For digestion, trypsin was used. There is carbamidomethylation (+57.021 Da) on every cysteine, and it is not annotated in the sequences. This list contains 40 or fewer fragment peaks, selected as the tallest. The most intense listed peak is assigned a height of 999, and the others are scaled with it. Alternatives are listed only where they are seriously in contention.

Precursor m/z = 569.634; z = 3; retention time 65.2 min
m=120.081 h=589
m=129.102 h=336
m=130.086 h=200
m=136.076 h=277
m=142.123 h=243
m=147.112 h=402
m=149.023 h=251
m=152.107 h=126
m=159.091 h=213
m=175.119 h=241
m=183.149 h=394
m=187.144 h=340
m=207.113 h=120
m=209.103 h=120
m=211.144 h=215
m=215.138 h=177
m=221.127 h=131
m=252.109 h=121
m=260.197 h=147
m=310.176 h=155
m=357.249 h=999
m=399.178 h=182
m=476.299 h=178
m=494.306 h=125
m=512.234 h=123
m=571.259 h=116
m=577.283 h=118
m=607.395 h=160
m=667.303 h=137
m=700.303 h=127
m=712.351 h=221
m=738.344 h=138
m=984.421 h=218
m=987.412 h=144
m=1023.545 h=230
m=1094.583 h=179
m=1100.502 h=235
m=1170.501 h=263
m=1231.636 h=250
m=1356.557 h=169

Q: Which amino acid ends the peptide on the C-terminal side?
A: The residue is lysine (K).

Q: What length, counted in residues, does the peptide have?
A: Peptide length = 15 residues.

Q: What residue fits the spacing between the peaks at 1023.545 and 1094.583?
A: The peaks are 71.038 apart, matching alanine (A) with residue mass 71.037.

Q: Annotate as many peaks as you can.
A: imm(F) at 120.081, y1-H2O at 129.102, y1-NH3 at 130.086, y1 at 147.112, internal PI-CO at 183.149, a2 at 187.144, internal HA at 209.103, internal PI at 211.144, b2 at 215.138, internal NH at 252.109, y2 at 260.197, y3 at 357.249, internal FNH at 399.178, y4-H2O at 476.299, y4 at 494.306, y5 at 607.395, y9 at 1023.545, y10 at 1094.583, b10 at 1100.502, y11 at 1231.636

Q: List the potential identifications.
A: LTFNHAEATDLHPIK
Probability correct: 99%

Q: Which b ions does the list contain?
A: b2 and b10.

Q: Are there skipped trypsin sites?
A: It has none.